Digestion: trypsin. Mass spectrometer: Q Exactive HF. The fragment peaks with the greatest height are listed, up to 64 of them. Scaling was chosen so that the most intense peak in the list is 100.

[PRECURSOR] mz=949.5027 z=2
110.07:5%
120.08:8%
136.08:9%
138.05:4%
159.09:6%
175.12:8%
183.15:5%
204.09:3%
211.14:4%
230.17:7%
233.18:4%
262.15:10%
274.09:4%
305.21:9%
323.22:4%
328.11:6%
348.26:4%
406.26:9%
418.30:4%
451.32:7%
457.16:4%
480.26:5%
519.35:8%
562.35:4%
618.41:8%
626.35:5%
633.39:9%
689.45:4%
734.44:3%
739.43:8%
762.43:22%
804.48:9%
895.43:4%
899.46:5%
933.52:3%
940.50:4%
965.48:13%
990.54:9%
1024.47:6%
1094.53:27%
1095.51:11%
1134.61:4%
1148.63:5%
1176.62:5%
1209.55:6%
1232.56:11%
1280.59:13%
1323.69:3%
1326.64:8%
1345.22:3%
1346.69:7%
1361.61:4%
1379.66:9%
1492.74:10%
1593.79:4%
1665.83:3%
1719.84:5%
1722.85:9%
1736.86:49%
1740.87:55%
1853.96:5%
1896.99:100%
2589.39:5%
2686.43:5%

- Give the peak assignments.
  120.08 immonium F | 159.09 immonium W | 175.12 y1 | 262.15 y2 | 305.21 tag ion | 406.26 b1 | 519.35 b2 | 618.41 b3 | 689.45 b4 | 804.48 b5 | 933.52 b6 | 940.50 parent-18^2 | 965.48 y8 | 990.54 b7 | 1094.53 y9 | 1148.63 a8 | 1176.62 b8 | 1209.55 y10 | 1280.59 y11 | 1323.69 b9 | 1379.66 y12 | 1492.74 y13

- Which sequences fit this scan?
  {"(tmtpro)-TLVADEGWFIAESR": "very strong"}

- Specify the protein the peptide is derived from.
  Glycerophosphocholine cholinephosphodiesterase ENPP6 (Enpp6, B0BND0), residues 320 to 333.